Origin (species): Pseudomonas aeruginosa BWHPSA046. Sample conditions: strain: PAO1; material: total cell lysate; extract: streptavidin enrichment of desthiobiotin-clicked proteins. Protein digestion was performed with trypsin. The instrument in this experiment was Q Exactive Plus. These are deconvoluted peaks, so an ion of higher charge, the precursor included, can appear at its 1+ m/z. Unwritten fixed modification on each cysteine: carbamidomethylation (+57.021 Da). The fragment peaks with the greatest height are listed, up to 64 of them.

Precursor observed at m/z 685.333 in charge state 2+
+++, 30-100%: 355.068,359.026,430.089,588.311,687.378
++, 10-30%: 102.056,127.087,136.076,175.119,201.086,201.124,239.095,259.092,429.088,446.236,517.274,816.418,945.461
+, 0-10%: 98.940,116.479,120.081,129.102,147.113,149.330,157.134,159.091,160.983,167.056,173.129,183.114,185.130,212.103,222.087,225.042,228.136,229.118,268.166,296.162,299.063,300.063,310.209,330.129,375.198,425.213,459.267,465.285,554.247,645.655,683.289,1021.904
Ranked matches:
- (pyro)-QLAEEEVAAAAER, probability 0.99
Mods: cyclisation to pyroglutamate on the N-terminus; Chemical formula: C57H92N16O23; Theoretical neutral mass: 1368.6521 Da; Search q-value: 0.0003; Observed mass: 1368.651 Da; Order not fixed by the main ion series: Q1-A3, A11-E12
Peak annotations: 102.056 (imm. E), 175.119 (y1), 268.166 (a3), 296.162 (b3), 330.129 (int(AEE)), 375.198 (y3), 446.236 (y4), 517.274 (y5), 554.247 (b5), 588.311 (y6), 683.289 (b6), 687.378 (y7), 816.418 (y8), 945.461 (y9)